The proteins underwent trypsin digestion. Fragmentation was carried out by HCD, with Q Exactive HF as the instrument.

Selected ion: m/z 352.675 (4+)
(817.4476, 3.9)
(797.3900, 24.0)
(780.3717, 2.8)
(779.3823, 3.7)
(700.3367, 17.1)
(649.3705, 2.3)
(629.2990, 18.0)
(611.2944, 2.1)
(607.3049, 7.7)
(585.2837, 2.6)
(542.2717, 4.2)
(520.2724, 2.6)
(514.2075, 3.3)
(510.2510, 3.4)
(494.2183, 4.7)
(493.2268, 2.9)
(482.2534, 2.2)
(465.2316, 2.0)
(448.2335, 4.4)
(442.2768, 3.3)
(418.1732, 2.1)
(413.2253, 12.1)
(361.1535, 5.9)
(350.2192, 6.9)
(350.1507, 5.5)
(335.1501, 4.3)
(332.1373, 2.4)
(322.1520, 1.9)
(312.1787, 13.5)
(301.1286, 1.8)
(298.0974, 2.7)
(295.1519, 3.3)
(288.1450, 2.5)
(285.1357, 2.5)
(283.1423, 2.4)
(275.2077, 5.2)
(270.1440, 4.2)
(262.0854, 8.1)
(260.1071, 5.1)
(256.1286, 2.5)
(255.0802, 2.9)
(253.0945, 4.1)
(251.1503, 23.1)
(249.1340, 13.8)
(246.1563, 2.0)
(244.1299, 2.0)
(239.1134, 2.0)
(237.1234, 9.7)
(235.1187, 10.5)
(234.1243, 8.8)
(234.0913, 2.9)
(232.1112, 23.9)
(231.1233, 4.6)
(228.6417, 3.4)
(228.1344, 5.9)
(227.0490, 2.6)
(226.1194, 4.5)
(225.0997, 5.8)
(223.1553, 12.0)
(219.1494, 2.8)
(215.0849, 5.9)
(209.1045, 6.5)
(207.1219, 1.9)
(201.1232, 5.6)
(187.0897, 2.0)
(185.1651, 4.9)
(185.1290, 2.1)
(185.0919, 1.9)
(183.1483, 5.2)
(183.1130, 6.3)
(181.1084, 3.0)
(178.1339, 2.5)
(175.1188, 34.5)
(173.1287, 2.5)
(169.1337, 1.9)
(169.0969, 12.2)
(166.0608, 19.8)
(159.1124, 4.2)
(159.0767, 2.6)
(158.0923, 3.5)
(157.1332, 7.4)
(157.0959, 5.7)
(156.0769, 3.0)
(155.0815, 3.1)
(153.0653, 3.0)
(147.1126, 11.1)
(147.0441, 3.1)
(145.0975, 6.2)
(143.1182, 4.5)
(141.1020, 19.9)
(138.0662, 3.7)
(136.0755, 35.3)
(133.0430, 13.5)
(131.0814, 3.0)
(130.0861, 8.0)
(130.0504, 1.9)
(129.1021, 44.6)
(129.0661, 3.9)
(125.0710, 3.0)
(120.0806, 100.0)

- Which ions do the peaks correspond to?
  [(175.1188, "y1"), (312.1787, "y2"), (413.2253, "y3"), (542.2717, "y4"), (629.2990, "y5"), (700.3367, "y6"), (797.3900, "y7"), (262.0854, "b2"), (361.1535, "b3"), (611.2944, "b5"), (779.3823, "b7"), (158.0923, "y1-NH3"), (295.1519, "y2-NH3"), (234.0913, "a2"), (256.1286, "internal PAS"), (350.2192, "internal VLH"), (510.2510, "internal C[Carbamidomethyl]VLH"), (133.0430, "imm. C(cam)")]

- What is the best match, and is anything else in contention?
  {"TC[Carbamidomethyl]VLHPASETHR": "99%"}

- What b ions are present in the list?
  b2, b3, b5 and b7.

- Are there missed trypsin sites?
  No, none.